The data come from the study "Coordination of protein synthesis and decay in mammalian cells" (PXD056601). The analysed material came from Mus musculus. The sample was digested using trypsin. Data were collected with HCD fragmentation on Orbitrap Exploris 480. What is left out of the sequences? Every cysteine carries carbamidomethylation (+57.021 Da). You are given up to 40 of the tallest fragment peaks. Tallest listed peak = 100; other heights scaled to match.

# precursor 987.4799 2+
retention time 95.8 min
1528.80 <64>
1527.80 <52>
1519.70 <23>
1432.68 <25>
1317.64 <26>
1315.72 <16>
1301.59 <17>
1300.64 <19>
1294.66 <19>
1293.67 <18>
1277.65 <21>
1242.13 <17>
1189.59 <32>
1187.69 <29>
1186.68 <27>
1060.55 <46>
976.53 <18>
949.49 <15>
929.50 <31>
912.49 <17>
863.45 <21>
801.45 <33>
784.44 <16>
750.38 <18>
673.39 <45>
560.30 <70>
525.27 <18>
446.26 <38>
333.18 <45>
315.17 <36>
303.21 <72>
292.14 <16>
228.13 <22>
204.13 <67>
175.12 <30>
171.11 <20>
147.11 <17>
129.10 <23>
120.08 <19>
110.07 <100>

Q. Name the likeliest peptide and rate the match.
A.
1. IGIGNSDQEMQQLNLEGK 0.99

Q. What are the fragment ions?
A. 560.30 [y5], 204.13 [y2], 1060.55 [y9], 333.18 [y3], 673.39 [y6], 446.26 [y4], 315.17 [y3-H2O], 801.45 [y7], 1189.59 [y10], 929.50 [y8], 1317.64 [y11], 1432.68 [y12], 129.10 [y1-H2O], 1519.70 [y13], 228.13 [int. LN], 171.11 [b2], 525.27 [b6-NH3], 147.11 [y1]